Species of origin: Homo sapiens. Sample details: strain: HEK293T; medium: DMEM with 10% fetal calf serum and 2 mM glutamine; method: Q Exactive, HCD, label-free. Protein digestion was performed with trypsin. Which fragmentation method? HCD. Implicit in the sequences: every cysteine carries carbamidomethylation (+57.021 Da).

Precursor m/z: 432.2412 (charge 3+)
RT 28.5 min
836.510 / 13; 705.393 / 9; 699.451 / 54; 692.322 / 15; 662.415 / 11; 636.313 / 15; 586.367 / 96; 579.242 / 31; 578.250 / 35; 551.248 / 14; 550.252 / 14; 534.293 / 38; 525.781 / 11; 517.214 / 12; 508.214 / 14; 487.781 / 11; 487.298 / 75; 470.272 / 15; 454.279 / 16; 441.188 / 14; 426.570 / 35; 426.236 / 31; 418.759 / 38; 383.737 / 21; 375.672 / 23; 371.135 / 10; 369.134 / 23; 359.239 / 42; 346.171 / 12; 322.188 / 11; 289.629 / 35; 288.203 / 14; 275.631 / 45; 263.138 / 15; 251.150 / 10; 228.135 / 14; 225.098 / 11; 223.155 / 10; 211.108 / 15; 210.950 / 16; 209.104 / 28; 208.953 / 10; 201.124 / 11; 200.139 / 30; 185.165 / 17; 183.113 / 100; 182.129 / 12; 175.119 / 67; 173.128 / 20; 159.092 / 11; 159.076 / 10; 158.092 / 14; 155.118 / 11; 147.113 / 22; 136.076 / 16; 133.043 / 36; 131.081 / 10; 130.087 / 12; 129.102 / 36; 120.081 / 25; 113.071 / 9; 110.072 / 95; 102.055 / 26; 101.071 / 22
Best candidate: QVCAHIVQAIR
Certainty: 99%
Modified residues: only the fixed ones
Chemical formula: C55H95N19O15S
Theoretical neutral mass: 1293.6976 Da
Intensity explained: 61%
Backbone bonds with an ion: 9 of 10
Source protein: E3 ubiquitin-protein ligase MYCBP2 (MYCBP2, O75592)
Protein positions: 3968-3978
Assignments:
  586.367 y5
  110.072 Imm-H
  487.298 y4
  175.119 y1
  699.451 y6
  359.239 y3
  534.293 y9²⁺
  418.759 y7²⁺
  133.043 Imm-C(cam)
  578.250 b5-H2O
  426.570 prec-H2O³⁺ M+1
  289.629 b5-H2O²⁺
  426.236 prec-H2O³⁺
  200.139 a2
  209.104 int. AH
  369.134 int. CAH
  101.071 a1
  454.279 y8²⁺
  470.272 y4-NH3
  211.108 b2-NH3
  692.322 b6-NH3
  228.135 b2
  158.092 y1-NH3
  288.203 y2
  441.188 b4-H2O
  836.510 y7
  346.171 b6-H2O²⁺
  525.781 y9-NH3²⁺
  322.188 int. AHI
  223.155 int. HI-CO
  371.135 b3-NH3
  251.150 int. HI